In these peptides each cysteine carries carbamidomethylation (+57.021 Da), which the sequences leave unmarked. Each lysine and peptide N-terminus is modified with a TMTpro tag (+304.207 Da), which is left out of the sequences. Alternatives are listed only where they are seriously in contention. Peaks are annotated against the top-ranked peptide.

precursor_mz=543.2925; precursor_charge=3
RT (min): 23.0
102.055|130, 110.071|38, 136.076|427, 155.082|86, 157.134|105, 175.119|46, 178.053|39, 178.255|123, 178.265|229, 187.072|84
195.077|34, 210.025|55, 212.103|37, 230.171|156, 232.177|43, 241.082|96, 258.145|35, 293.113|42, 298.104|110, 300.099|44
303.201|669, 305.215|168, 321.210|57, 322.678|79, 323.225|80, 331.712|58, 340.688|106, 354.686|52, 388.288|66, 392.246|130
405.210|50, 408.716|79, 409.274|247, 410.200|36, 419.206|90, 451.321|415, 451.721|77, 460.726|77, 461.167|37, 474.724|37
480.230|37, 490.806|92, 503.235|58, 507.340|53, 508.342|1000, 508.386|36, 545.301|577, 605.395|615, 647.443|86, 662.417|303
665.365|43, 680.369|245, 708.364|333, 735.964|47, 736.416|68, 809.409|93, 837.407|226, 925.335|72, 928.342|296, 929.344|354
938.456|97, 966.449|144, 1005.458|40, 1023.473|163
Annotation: 451.321 = y1 | 508.342 = y2 | 605.395 = y3 | 303.201 = y3++ | 662.417 = y4 | 331.712 = y4++ | 392.246 = b1 | 545.301 = b2 | 708.364 = b3 | 354.686 = b3++ | 837.407 = b4 | 419.206 = b4++ | 966.449 = b5 | 1023.473 = b6 | 410.200 = b4-H2O++ | 474.724 = b5-H2O++ | 1005.458 = b6-H2O | 503.235 = b6-H2O++ | 680.369 = a3 | 809.409 = a4 | 938.456 = a5 | 155.082 = internal GP | 187.072 = internal EG | 212.103 = internal GPG | 293.113 = internal YE | 102.055 = immonium E | 110.071 = immonium H | 136.076 = immonium Y | 305.215 = whole tag
Hits: {"SH(ox)YEEGPGK": "very likely"}
Modified residues: oxidation on H2
Molecular formula: C59[13C]14H112N14[15N]4O23
Theoretical neutral mass: 1626.8499 Da
Precursor error: +3.6 ppm
Intensity explained: 66%
Backbone bonds with an ion: 8 of 8
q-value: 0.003
Taxon: Mus musculus
Neutral mass: 1626.856 Da
Residues the ladder does not order: none

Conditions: Derived from Mus musculus. Recorded for this sample: material: heart. Protein cleavage by trypsin. The fragmentation method was HCD, and the measurements were made on Orbitrap Fusion Lumos.